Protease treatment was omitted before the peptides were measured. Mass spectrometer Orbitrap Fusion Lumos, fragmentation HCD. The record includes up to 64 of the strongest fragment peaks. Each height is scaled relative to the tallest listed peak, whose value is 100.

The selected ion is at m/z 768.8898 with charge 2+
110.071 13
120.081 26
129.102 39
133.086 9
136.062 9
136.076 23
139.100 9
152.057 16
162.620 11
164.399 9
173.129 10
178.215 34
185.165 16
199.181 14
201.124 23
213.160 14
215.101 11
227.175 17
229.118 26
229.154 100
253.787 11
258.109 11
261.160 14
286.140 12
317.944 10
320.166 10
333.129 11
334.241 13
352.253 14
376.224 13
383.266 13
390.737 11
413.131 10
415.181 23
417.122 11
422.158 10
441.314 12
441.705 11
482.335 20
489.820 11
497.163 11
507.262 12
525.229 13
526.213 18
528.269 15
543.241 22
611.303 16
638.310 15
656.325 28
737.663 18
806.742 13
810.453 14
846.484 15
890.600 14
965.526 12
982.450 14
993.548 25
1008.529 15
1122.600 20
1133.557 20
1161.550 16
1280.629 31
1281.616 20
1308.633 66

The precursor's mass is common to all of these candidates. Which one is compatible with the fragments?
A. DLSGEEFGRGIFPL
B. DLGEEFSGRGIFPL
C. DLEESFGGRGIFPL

The answer is B. b and y ions with a match: 5 for A, 10 for B and 5 for C.

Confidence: 99%
Assigned peaks: 120.081 imm. F | 201.124 a2 | 229.118 b2 | 229.154 y2 | 286.140 b3 | 376.224 y3 | 415.181 b4 | 526.213 b5-H2O | 846.484 y8 | 993.548 y9 | 1122.600 y10 | 1133.557 a11 | 1161.550 b11 | 1280.629 a12 | 1308.633 b12